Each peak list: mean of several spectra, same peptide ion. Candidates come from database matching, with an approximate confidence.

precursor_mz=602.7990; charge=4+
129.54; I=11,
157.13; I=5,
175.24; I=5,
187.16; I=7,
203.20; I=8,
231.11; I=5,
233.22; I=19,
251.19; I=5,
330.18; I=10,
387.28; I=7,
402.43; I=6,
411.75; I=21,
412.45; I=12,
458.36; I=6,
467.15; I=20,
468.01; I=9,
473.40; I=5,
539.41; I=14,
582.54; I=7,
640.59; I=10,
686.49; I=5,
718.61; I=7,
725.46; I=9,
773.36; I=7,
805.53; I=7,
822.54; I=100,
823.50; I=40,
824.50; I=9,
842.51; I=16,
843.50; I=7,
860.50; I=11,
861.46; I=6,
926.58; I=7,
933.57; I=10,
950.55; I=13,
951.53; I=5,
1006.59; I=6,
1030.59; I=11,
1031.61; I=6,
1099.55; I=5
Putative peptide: FIGNHGFSIGVDDVQPGEHLNR
ID confidence: 0.99
Modified residues: none
Theoretical neutral mass: 2407.1669 Da
Explained intensity: 70%
Assigned peaks:
129.54; I=11 (unassigned),
157.13; I=5 (y1-H2O),
175.24; I=5 (y1),
187.16; I=7 (unassigned),
203.20; I=8 (unassigned),
231.11; I=5 (unassigned),
233.22; I=19 (a2),
251.19; I=5 (unassigned),
330.18; I=10 (unassigned),
387.28; I=7 (b7(2+)),
402.43; I=6 (y3),
411.75; I=21 (y7(2+)),
412.45; I=12 (unassigned),
458.36; I=6 (unassigned),
467.15; I=20 (unassigned),
468.01; I=9 (unassigned),
473.40; I=5 (unassigned),
539.41; I=14 (y4),
582.54; I=7 (unassigned),
640.59; I=10 (y11(2+)),
686.49; I=5 (unassigned),
718.61; I=7 (y13(2+)),
725.46; I=9 (y6),
773.36; I=7 (b7),
805.53; I=7 (y7-NH3),
822.54; I=100 (y7),
823.50; I=40 (y7 iso1),
824.50; I=9 (unassigned),
842.51; I=16 (b16(2+) or b8-H2O),
843.50; I=7 (unassigned),
860.50; I=11 (b8),
861.46; I=6 (b8 iso1),
926.58; I=7 (b18-H2O(2+)),
933.57; I=10 (y8-NH3),
950.55; I=13 (y8),
951.53; I=5 (y8 iso1),
1006.59; I=6 (unassigned),
1030.59; I=11 (b10),
1031.61; I=6 (unassigned),
1099.55; I=5 (unassigned)

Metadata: The sample analysed here came from Zea mays. The peptide ions were fragmented by HCD. Fragment tolerance: 0.5 m/z.